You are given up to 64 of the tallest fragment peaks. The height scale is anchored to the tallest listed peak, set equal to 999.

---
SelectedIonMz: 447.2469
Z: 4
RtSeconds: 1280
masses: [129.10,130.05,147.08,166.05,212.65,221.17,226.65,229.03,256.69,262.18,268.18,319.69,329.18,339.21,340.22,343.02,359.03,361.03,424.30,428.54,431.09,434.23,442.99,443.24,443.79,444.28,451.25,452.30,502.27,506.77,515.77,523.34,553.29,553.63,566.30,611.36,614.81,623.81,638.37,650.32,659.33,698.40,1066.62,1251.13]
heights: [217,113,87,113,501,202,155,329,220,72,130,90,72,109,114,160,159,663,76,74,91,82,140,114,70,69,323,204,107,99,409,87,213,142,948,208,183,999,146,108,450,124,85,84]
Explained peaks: 147.08 = y1 +Q; 451.25 = y7(2+); 515.77 = y8(2+) +E; 566.30 = y9(2+) +T; 623.81 = y10(2+) +D; 659.33 = y11(2+) +A; 553.29 = y14(3+) +RAL; 443.24 = b8(2+); 130.05 = y1-NH3; 506.77 = y8-H2O(2+); 614.81 = y10-H2O(2+); 650.32 = y11-H2O(2+); 268.18 = b2-NH3; 339.21 = b3-NH3; 452.30 = b4-NH3; 226.65 = b4-NH3(2+); 523.34 = b5-NH3; 638.37 = b6-NH3; 319.69 = b6-NH3(2+); 434.23 = b8-H2O(2+); 442.99 = parent-NH3(4+)
Proposed peptide: KRALADTENLRQRSQ (0.99)
Formula: C72H128N28O25 | Calculated monoisotopic mass: 1784.9605 Da | Precursor error: -1.1 ppm | Intensity explained: 57% | Backbone bonds with an ion: 7 of 14 | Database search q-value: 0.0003 | From protein: GrpE protein homolog 1, mitochondrial (GRPEL1, Q9HAV7) | Location: 79-93 | Taxon: Homo sapiens | Observed mass: 1784.958 Da

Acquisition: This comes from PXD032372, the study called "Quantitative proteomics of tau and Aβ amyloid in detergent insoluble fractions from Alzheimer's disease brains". Origin (species): Homo sapiens. Sample conditions: material: frontal cortex; clinical group: Alzheimer's disease. The digesting enzyme was Lys-N. Mass spectrometer: Orbitrap Eclipse. Fragmentation method: HCD.